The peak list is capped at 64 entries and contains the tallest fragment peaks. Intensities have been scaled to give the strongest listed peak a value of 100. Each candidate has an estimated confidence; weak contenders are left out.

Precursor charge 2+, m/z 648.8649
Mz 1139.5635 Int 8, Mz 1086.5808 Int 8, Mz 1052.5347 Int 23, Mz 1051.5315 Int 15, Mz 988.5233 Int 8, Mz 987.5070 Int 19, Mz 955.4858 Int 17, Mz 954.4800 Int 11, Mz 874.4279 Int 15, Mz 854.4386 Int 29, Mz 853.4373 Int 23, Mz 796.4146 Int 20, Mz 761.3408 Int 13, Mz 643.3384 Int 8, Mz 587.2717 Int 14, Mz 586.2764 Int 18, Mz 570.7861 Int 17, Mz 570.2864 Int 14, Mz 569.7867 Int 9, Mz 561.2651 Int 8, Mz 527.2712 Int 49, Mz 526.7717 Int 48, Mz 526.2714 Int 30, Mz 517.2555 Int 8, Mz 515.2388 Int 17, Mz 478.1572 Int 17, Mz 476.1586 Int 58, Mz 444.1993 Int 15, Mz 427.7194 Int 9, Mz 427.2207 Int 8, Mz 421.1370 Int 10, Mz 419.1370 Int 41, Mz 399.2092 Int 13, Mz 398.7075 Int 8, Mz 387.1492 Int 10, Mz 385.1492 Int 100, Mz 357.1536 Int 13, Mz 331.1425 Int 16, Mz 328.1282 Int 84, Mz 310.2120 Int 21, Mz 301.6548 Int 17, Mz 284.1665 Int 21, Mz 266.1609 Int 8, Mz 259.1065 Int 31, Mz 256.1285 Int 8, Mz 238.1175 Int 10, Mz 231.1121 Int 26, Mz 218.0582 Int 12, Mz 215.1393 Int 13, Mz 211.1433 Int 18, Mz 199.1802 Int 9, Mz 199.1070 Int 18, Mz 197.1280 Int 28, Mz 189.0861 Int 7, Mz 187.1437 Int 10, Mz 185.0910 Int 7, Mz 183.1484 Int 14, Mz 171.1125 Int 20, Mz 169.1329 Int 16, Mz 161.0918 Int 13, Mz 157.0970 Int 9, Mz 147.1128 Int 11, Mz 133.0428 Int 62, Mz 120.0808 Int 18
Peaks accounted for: [(761.3408, "y6"), (874.4279, "y7 +L"), (987.5070, "y8 +L"), (1086.5808, "y9 +V"), (211.1433, "b2 +LP"), (310.2120, "b3 +V"), (183.1484, "a2")]
Rank 1: LPVLLDEDRVQ (confidence 0.50)

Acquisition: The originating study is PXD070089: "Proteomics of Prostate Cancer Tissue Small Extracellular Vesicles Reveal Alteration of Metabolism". Taxonomy: Mus musculus. The study compares the proteome of small extracellular vesicles isolated from orthotopic prostate tumours in nude mice with those from normal prostate tissue, to find metabolic changes linked to prostate cancer. Tumours came from implanted luciferase-labelled prostate cancer cells, and tissues were harvested after four weeks. Sample details: material: prostate tissue small extracellular vesicles; extract: ultracentrifugation with iodixanol density cushion. The protein sample was treated with trypsin for digestion. Fragmentation by HCD; spectra measured on Q Exactive HF.